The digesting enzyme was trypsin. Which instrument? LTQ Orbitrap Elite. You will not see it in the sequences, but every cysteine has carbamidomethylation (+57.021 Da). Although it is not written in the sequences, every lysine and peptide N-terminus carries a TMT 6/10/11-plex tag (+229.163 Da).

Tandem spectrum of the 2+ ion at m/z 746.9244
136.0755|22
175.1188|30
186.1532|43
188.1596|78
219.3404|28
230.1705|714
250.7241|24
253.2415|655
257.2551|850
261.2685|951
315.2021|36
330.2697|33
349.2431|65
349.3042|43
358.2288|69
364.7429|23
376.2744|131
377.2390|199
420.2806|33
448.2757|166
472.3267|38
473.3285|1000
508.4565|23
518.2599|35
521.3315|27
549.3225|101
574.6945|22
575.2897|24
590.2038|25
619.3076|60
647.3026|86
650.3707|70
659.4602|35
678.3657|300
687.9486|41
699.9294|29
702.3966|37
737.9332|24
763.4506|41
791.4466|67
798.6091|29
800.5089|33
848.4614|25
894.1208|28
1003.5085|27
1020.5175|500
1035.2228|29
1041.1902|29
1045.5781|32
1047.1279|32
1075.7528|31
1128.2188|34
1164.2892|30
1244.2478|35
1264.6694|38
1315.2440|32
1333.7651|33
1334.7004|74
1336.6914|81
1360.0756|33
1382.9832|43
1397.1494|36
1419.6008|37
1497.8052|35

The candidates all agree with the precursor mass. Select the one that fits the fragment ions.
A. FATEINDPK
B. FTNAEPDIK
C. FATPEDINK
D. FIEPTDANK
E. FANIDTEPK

Answer: A

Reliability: 99%
Explained peaks: 376.2744 -> y1; 473.3285 -> y2; 702.3966 -> y4; 1045.5781 -> y7; 377.2390 -> b1; 448.2757 -> b2; 549.3225 -> b3; 678.3657 -> b4; 791.4466 -> b5; 1020.5175 -> b7; 349.2431 -> a1; 420.2806 -> a2; 521.3315 -> a3; 650.3707 -> a4; 763.4506 -> a5; 230.1705 -> cleaved tag